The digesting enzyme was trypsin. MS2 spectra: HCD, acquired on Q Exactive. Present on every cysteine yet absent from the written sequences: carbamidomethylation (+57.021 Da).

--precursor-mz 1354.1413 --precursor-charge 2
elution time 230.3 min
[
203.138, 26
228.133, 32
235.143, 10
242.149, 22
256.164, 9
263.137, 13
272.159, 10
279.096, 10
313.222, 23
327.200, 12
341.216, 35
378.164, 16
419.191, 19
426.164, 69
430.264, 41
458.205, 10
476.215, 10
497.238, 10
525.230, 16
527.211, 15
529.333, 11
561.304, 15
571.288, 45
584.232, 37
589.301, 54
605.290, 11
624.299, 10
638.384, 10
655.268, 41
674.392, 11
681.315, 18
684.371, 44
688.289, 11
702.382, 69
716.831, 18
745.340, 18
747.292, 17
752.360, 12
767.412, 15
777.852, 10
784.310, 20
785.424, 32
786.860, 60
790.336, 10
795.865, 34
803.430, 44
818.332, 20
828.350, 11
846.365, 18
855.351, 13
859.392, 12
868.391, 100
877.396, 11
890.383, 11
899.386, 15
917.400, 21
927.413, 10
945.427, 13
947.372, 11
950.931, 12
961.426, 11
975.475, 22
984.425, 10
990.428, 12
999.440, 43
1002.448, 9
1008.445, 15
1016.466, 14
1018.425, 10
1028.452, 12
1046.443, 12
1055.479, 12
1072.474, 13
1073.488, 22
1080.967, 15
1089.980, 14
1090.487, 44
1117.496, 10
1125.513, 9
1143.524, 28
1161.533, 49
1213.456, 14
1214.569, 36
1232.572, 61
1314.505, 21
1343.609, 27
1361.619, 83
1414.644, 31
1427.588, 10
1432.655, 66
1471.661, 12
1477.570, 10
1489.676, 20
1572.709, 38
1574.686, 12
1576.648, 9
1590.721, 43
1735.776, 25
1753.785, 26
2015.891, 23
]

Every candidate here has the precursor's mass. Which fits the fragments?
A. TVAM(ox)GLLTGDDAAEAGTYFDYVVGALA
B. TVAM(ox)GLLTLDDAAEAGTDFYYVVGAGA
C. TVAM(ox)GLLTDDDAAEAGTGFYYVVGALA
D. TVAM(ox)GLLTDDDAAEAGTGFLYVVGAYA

A, which is TVAM(ox)GLLTGDDAAEAGTYFDYVVGALA.

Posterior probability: 0.99
Annotation:
y2: 203.138
internal VGA: 228.133
internal YV-CO: 235.143
internal GAL: 242.149
y3-H2O: 256.164
internal YV: 263.137
b3: 272.159
internal DY: 279.096
internal VVGA: 327.200
internal VGAL: 341.216
internal DYV: 378.164
b4: 419.191
internal YFD: 426.164
y5: 430.264
b5-H2O: 458.205
b5: 476.215
internal FDYV: 525.230
internal TYFD: 527.211
y6: 529.333
a6: 561.304
b6-H2O: 571.288
b6: 589.301
b7-CH4SO: 638.384
a7: 674.392
b7-H2O: 684.371
b7: 702.382
b8-H2O: 785.424
b8: 803.430
b10: 975.475
b12-H2O: 1143.524
b12: 1161.533
b13-H2O: 1214.569
b13: 1232.572
b14-H2O: 1343.609
b14: 1361.619
b15-H2O: 1414.644
b15: 1432.655
b16-H2O: 1471.661
b16: 1489.676
b17-H2O: 1572.709
b17: 1590.721
b18-H2O: 1735.776
b18: 1753.785
b20: 2015.891